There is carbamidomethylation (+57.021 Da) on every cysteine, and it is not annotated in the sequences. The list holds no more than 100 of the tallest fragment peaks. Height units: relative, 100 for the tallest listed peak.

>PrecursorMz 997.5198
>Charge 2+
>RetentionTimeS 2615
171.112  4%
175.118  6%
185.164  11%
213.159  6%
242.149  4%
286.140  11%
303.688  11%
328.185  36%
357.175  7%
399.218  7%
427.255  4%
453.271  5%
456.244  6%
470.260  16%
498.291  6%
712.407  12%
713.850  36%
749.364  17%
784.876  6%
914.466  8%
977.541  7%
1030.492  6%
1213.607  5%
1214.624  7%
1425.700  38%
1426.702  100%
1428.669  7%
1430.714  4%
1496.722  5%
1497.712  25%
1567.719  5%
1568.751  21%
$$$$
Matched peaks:
y1 +R: 175.118
y5: 712.407
y7 +SD: 914.466
y10 +ALD: 1213.607
y12 +PD: 1425.700
y13 +A: 1496.722
b2 +VL: 213.159
b3 +D: 328.185
b4 +V: 427.255
b5 +A: 498.291
a2: 185.164
VAA internal: 242.149
DVA internal: 286.140
DVAA internal: 357.175
Putative peptide: VLDVAAPDALDSDKFVYR
Confidence: 99%
Elemental formula: C90H140N22O29 | Precursor mass error: +4.7 ppm | Matched intensity: 36% | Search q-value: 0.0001

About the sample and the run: The sample was taken from Burkholderia sp. H5.7(2011). Sample conditions: strain: SRS-46; genome: SAMN08567954; material: cells; treatment: uranyl nitrate; dose: 1000 µM uranium; time: 1 day; medium: 4 M medium with 0.04% yeast extract. The protease here was trypsin. These spectra were measured on Q Exactive.